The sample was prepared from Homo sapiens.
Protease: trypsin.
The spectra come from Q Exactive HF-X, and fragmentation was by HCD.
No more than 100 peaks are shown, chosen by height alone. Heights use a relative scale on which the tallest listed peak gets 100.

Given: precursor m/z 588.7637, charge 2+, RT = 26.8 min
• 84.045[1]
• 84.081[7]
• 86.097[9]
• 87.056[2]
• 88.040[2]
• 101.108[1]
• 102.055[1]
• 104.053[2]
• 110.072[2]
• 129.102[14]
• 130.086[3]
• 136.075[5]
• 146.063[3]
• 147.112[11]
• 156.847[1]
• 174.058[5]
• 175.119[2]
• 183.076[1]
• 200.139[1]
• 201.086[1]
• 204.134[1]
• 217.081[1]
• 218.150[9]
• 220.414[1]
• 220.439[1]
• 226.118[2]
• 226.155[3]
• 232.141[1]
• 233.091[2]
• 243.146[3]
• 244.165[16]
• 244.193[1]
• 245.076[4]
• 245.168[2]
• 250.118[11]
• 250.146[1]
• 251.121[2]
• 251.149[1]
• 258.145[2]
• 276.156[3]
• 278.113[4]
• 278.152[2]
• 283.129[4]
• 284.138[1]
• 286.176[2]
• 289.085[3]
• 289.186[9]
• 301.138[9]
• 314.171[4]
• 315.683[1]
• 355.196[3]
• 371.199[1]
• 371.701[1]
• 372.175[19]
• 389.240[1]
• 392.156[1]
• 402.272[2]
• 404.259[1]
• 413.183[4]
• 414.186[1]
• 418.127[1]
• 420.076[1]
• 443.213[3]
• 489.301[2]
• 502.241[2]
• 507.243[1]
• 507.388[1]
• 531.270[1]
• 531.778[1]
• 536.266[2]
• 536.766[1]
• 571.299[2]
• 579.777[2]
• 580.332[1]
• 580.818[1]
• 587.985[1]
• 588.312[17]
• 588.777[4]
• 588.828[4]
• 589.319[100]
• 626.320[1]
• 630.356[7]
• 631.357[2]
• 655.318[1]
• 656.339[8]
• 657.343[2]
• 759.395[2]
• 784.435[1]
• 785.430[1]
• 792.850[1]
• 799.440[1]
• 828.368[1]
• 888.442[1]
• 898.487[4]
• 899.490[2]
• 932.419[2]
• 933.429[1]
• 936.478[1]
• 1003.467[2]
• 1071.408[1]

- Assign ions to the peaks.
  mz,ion
147.112,y1
404.259,y3
630.356,y5
315.683,y5 2+
759.395,y6
888.442,y7
1003.467,y8
502.241,y8 2+
174.058,b1
289.085,b2
418.127,b3
129.102,y1-H2O
130.086,y1-NH3
371.199,y6-H2O 2+
146.063,a1
84.045,immonium E-H2O
84.081,immonium K-NH3
88.040,immonium D
101.108,immonium K
102.055,immonium E
104.053,immonium M
631.357,y5 13C

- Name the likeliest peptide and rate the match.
  [Acetyl]-MDEEPERTK
ID confidence: confident, 99%
Also possible: -

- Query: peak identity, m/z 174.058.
  m/z 174.058 = b1; the first residue (M), charge 1+.